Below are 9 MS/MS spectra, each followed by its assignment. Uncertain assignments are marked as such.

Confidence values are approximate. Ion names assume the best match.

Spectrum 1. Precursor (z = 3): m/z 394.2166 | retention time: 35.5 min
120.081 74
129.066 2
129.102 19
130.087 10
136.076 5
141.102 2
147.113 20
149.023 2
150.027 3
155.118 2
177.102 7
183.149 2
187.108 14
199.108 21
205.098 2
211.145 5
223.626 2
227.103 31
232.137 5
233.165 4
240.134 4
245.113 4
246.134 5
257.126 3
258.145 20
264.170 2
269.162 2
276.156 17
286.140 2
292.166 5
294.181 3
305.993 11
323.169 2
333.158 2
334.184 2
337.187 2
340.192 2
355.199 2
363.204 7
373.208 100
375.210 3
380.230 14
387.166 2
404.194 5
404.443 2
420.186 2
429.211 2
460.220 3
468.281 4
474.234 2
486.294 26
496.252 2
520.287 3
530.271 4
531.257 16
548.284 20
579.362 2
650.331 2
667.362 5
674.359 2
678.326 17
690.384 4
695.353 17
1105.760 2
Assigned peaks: 120.081 imm. F | 129.102 y1-H2O | 130.087 y1-NH3 | 136.076 imm. Y | 147.113 y1 | 177.102 GF-CO internal | 183.149 LP-CO internal | 187.108 y3²⁺ | 199.108 PE-CO internal | 205.098 GF internal | 211.145 LP internal | 227.103 PE internal | 246.134 b4²⁺ | 257.126 AQG internal | 258.145 y2-H2O | 264.170 a2 | 276.156 y2 | 292.166 b2 | 333.158 QGF internal | 355.199 y3-H2O | 363.204 b3 | 373.208 y3 | 404.194 AQGF internal | 420.186 YAQG internal | 468.281 y4-H2O | 474.234 b4-NH3 | 486.294 y4 | 520.287 a5 | 530.271 b5-H2O | 531.257 b5-NH3 | 548.284 b5 | 667.362 a6 | 678.326 b6-NH3 | 690.384 y6 | 695.353 b6
Plausible peptides:
1. KYAQGFLPEK [almost certain, 99%]
Backbone bonds with an ion: 8 of 9
From protein: Polyhomeotic-like protein 2 (PHC2, Q8IXK0)
Observed mass: 1179.628 Da

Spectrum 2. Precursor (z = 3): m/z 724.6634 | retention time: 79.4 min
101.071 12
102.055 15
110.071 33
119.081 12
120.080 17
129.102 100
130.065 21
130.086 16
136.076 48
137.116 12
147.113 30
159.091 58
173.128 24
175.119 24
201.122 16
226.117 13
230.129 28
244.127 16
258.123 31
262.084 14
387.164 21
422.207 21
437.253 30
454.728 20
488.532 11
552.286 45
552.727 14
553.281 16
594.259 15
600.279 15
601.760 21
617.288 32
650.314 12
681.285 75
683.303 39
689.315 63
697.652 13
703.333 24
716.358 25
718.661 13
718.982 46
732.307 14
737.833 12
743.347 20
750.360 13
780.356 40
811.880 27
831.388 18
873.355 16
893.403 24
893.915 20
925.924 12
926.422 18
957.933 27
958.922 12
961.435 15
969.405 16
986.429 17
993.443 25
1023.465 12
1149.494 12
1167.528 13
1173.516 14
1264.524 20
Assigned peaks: 101.071 imm. Q | 102.055 imm. E | 110.071 imm. H | 129.102 y1-H2O | 130.086 y1-NH3 | 136.076 imm. Y | 147.113 y1 | 159.091 imm. W | 230.129 a2 | 244.127 DK internal | 258.123 b2 | 387.164 b3 | 422.207 y3 | 454.728 y8²⁺ | 594.259 y5 | 617.288 y6-CH4SO | 650.314 y11²⁺ | 681.285 y6 | 716.358 y7-CH4SO | 718.661 prec-H2O³⁺ | 718.982 prec-NH3³⁺ | 737.833 b12-NH3²⁺ | 743.347 y13²⁺ | 780.356 y7 | 811.880 y14²⁺ | 873.355 b7 | 893.403 y15²⁺ | 925.924 y16-CH4SO²⁺ | 926.422 y16-CH4SO²⁺ isotope | 957.933 y16²⁺ | 986.429 b8 | 993.443 y17²⁺ | 1023.465 y9 | 1149.494 b9 | 1264.524 b10
Plausible peptides:
1. WAEYHADIYDKVSGDM(+15.99)QK [almost certain, 99%]
Backbone bonds with an ion: 14 of 17
From protein: 14 kDa phosphohistidine phosphatase (PHPT1, Q9NRX4)
Observed mass: 2170.968 Da

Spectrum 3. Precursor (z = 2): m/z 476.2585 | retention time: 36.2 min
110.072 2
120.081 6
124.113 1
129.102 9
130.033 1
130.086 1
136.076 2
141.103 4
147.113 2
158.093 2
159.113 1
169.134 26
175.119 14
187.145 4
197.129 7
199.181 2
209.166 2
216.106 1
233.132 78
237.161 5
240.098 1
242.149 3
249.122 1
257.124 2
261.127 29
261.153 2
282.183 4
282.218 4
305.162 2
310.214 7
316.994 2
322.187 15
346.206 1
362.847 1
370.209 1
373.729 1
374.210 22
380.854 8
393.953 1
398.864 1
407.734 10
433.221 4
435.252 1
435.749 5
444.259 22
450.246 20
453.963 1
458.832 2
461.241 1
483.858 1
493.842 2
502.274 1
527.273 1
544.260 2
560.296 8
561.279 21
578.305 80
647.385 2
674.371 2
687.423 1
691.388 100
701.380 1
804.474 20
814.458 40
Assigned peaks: 120.081 imm. F | 158.093 y1-NH3 | 175.119 y1 | 197.129 b2-CH4SO | 233.132 a2 | 242.149 IQ internal | 257.124 QQ internal | 261.127 b2 | 305.162 y2-NH3 | 310.214 b3-CH4SO | 322.187 y2 | 370.209 IQQ internal | 374.210 b3 | 433.221 y3-NH3 | 444.259 prec-CH4SO²⁺ | 450.246 y3 | 502.274 b4 | 560.296 y4-H2O | 561.279 y4-NH3 | 578.305 y4 | 691.388 y5 | 804.474 y6
Plausible peptides:
1. M(+15.99)LIQQFR [almost certain, 99%]
Backbone bonds with an ion: 6 of 6
From protein: E3 ubiquitin-protein transferase MAEA (MAEA, Q7L5Y9)
Observed mass: 950.502 Da

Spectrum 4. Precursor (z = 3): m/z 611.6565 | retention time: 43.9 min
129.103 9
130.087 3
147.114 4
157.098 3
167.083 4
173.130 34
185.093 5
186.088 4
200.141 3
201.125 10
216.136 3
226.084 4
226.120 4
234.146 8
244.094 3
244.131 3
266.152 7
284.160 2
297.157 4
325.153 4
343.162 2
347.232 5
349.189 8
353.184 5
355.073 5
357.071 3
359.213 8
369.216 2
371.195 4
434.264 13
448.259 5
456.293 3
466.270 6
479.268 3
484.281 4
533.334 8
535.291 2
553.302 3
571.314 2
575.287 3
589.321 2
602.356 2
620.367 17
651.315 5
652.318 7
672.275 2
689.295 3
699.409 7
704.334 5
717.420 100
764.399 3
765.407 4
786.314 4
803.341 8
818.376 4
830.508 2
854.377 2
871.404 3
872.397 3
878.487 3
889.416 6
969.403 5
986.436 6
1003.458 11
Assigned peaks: 129.103 y1-H2O | 130.087 y1-NH3 | 147.114 y1 | 157.098 PS-CO internal | 167.083 PS-H2O internal | 173.130 a2 | 185.093 PS internal | 186.088 NA internal | 201.125 b2 | 216.136 y2-H2O | 226.084 EN-H2O internal | 234.146 y2 | 244.094 EN internal | 244.131 DK internal | 347.232 y3 | 359.213 y7²⁺ | 371.195 PSVS internal | 434.264 y4 | 484.281 PSVSL internal | 533.334 y5 | 571.314 PSVSLS internal | 575.287 b5 | 602.356 y6-H2O | 620.367 y6 | 699.409 y7-H2O | 704.334 b6 | 717.420 y7 | 818.376 b7 | 830.508 y8 | 871.404 b8-H2O | 872.397 b8-NH3 | 889.416 b8 | 986.436 b9-NH3 | 1003.458 b9
Plausible peptides:
1. SLDKMENANIPSVSLSK [almost certain, 99%]
Backbone bonds with an ion: 13 of 16
From protein: Type II inositol 1,4,5-trisphosphate 5-phosphatase (INPP5B, P32019)
Observed mass: 1831.948 Da

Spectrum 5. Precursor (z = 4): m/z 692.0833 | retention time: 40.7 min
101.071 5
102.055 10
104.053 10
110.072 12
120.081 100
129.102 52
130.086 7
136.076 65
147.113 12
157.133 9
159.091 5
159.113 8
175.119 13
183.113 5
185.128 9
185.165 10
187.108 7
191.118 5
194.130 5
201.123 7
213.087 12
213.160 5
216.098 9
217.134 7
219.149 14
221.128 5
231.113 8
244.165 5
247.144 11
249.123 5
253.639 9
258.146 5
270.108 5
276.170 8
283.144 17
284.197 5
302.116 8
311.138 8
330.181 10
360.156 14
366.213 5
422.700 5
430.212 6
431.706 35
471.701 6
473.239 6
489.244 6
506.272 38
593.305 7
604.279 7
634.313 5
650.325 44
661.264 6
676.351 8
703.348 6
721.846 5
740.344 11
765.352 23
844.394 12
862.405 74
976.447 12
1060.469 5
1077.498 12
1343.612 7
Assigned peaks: 104.053 imm. M | 120.081 imm. F | 136.076 imm. Y | 175.119 y1 | 183.113 VT-H2O internal | 201.123 VT internal | 213.087 PD internal | 216.098 TN internal | 219.149 VF-CO internal | 247.144 VF internal | 253.639 y4²⁺ | 270.108 PDG internal | 276.170 FK internal | 283.144 a2 | 302.116 PGM(+15.99) internal | 311.138 b2 | 360.156 PFD internal | 422.700 y8-H2O²⁺ | 430.212 KPGM(+15.99) internal | 431.706 y8²⁺ | 473.239 PFDL internal | 489.244 y4-NH3 | 506.272 y4 | 593.305 b5 | 604.279 PFDLM internal | 650.325 y6 | 661.264 PGM(+15.99)PFD internal | 703.348 PFDLMV internal | 721.846 b12²⁺ | 740.344 b6 | 765.352 y7 | 844.394 y8-H2O | 862.405 y8 | 976.447 y9 | 1060.469 y10-NH3 | 1077.498 y10 | 1343.612 b11
Plausible peptides:
1. YFKPGM(+15.99)PFDLMVFVTNPDGSPAYR [highly likely, 95%]
Backbone bonds with an ion: 12 of 23
From protein: Complement C3 (C3, P01024)
Observed mass: 2764.304 Da

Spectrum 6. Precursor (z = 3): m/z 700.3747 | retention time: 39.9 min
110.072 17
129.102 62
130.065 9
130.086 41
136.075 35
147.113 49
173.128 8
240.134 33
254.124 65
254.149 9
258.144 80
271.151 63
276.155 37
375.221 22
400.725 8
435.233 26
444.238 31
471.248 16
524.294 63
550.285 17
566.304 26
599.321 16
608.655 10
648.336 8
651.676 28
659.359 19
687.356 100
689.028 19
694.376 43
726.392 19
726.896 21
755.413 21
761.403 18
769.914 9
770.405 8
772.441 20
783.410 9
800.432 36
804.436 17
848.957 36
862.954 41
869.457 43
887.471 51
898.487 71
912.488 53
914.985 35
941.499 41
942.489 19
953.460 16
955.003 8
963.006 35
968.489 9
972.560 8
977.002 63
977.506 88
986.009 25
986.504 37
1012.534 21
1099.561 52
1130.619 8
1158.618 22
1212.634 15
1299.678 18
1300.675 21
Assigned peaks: 110.072 imm. H | 129.102 y1-H2O | 130.086 y1-NH3 | 136.075 imm. Y | 147.113 y1 | 254.124 b2-NH3 | 254.149 PGV internal | 258.144 y2-H2O | 271.151 b2 | 276.155 y2 | 375.221 y3 | 400.725 b7²⁺ | 435.233 b8-H2O²⁺ | 444.238 b8²⁺ | 471.248 y7²⁺ | 524.294 b5 | 550.285 y9²⁺ | 648.336 y5 | 659.359 a6 | 687.356 b6 | 694.376 prec-H2O³⁺ | 726.392 b13²⁺ | 726.896 b13²⁺ isotope | 761.403 b14-NH3²⁺ | 769.914 b14²⁺ | 772.441 a7 | 783.410 b7-NH3 | 800.432 b7 | 804.436 y6 | 862.954 b15²⁺ | 869.457 b8-H2O | 887.471 b8 | 912.488 b16²⁺ | 914.985 y16²⁺ | 941.499 y7 | 968.489 b17-NH3²⁺ | 977.002 b17²⁺ | 977.506 b17²⁺ isotope | 1012.534 y8 | 1099.561 y9 | 1158.618 b11 | 1212.634 y10 | 1299.678 y11 | 1300.675 y11 isotope
Plausible peptides:
1. NRPGVYISLSAHRSWVEK [almost certain, 99%]
Backbone bonds with an ion: 14 of 17
From protein: Brain-specific serine protease 4 (PRSS22, Q9GZN4)
Observed mass: 2098.102 Da

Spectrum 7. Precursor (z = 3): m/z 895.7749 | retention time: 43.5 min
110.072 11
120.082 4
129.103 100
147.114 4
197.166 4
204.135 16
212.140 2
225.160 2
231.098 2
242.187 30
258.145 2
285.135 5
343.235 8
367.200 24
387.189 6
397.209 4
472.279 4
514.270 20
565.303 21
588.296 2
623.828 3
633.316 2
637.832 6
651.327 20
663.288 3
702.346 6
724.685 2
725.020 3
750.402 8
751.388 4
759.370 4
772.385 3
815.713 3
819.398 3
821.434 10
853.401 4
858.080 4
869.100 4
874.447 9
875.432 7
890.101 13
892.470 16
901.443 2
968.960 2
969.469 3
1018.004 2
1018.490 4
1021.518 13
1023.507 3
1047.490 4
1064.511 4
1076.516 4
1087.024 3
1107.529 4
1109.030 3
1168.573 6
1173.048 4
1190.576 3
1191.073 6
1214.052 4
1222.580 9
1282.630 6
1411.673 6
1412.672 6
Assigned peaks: 110.072 imm. H | 120.082 imm. F | 129.103 y1-H2O | 147.114 y1 | 204.135 y2 | 225.160 b2-NH3 | 231.098 TE internal | 242.187 b2 | 285.135 HF internal | 343.235 b3 | 367.200 y3 | 472.279 b4 | 514.270 y4 | 588.296 b10²⁺ | 633.316 y11-NH3²⁺ | 637.832 b11²⁺ | 651.327 y5 | 702.346 b12²⁺ | 750.402 y6 | 759.370 b13²⁺ | 772.385 b7 | 821.434 y7 | 858.080 y22³⁺ | 874.447 prec-CH4SO³⁺ | 875.432 y8-NH3 | 890.101 prec-NH3³⁺ | 892.470 y8 | 1018.004 b18²⁺ | 1021.518 y9 | 1047.490 b9 | 1107.529 y19²⁺ | 1168.573 y10 | 1190.576 y21-CH4SO²⁺ | 1191.073 y21-CH4SO²⁺ isotope | 1214.052 y21-NH3²⁺ | 1222.580 y21²⁺ | 1282.630 y11 | 1411.673 y12 | 1412.672 y12 isotope
Plausible peptides:
1. LKTEGNEQM(+15.99)KVENFEAAVHFYGK [almost certain, 99%]
Backbone bonds with an ion: 19 of 22
From protein: Small glutamine-rich tetratricopeptide repeat-containing protein alpha (SGTA, O43765)
Observed mass: 2684.303 Da

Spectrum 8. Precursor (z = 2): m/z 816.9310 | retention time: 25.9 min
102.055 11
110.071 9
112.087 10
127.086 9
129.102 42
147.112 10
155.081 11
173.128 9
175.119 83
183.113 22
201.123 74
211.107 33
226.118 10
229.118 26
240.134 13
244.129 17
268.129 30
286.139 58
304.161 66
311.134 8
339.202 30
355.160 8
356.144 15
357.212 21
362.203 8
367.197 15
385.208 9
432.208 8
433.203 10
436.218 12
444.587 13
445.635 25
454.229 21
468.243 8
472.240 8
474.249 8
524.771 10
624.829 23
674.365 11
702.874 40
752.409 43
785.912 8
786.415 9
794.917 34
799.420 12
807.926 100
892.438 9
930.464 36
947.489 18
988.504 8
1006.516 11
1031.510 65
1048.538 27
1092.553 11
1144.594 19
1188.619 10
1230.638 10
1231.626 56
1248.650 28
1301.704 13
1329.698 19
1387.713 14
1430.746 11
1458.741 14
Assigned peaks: 102.055 a1 | 112.087 imm. R-NH3 | 175.119 y1 | 201.123 a2 | 211.107 b2-H2O | 226.118 GVS-H2O internal | 229.118 b2 | 244.129 GVS internal | 268.129 b3-H2O | 286.139 b3 | 304.161 y2 | 357.212 a4 | 367.197 b4-H2O | 385.208 b4 | 433.203 y3 | 454.229 b5-H2O | 472.240 b5 | 474.249 y8²⁺ | 524.771 y9²⁺ | 624.829 y11²⁺ | 674.365 y12²⁺ | 702.874 y13²⁺ | 752.409 y14²⁺ | 807.926 prec-H2O²⁺ | 930.464 y8-NH3 | 947.489 y8 | 1031.510 y9-NH3 | 1048.538 y9 | 1144.594 y10-NH3 | 1230.638 y11-H2O | 1231.626 y11-NH3 | 1248.650 y11 | 1301.704 a13 | 1329.698 b13 | 1387.713 y13-NH3 | 1430.746 a14 | 1458.741 b14
Plausible peptides:
1. EVGVSITGTTVREER [almost certain, 99%]
Backbone bonds with an ion: 10 of 14
From protein: Titin (TTN, Q8WZ42)
Observed mass: 1631.847 Da

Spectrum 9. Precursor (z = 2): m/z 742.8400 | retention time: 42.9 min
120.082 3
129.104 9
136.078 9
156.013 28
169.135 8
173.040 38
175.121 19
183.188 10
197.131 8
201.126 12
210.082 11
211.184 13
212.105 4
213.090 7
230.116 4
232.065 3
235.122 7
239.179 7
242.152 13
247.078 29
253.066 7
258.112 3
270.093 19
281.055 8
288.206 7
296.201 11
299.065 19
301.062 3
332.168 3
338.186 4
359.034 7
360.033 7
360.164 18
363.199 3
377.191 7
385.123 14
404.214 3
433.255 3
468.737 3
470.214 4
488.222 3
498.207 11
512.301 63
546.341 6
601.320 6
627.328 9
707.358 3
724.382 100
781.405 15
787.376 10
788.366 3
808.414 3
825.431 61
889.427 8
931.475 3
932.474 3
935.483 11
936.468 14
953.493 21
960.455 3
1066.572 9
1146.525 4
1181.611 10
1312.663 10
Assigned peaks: 175.121 y1 | 212.105 QT-H2O internal | 213.090 PD internal | 230.116 QT internal | 242.152 LQ internal | 247.078 MD internal | 288.206 y2 | 338.186 SHL internal | 360.164 MDL internal | 404.214 y7-H2O²⁺ | 468.737 y8-NH3²⁺ | 488.222 MDLQ internal | 512.301 y4 | 627.328 y5 | 707.358 y6-NH3 | 724.382 y6 | 825.431 y7 | 935.483 y8-H2O | 936.468 y8-NH3 | 953.493 y8 | 1066.572 y9 | 1181.611 y10
Plausible peptides:
1. (+43.01)-Q(+0.98)MDLQTPDSHLR [about even, 60%]
2. (+43.01)-QMDLQTPDSHLR with an M+1 precursor [less likely, 30%]
The 1 Da shift has two readings: isotope or deamidation.
From protein: Pleckstrin homology domain-containing family O member 1 (PLEKHO1, Q53GL0)
Observed mass: 1483.665 Da

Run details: Organism(s): Homo sapiens. For digestion, trypsin was used. Frag. method: HCD.